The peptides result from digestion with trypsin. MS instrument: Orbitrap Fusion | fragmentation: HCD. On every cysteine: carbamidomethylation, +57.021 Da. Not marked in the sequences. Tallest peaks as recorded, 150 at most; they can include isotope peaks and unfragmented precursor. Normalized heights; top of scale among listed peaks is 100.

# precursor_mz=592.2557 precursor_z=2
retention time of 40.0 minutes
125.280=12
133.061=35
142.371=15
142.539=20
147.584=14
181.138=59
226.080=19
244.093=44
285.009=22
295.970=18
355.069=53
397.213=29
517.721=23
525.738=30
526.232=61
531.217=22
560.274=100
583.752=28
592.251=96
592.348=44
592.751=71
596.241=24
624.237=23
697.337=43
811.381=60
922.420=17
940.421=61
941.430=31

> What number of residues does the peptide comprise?
It has 9 residues.

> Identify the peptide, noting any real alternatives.
1. DQENHYTDR[Label:13C(6)] 99%

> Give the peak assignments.
181.138 y1, 397.213 y3, 560.274 y4, 697.337 y5, 811.381 y6, 940.421 y7, 244.093 b2, 624.237 b5, 922.420 y7-H2O, 525.738 y8-H2O++, 526.232 y8-NH3++, 226.080 b2-H2O, 596.241 a5, 941.430 y7 isotope

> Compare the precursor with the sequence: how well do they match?
The theoretical m/z is 592.2571, which gives an error of -2.4 ppm.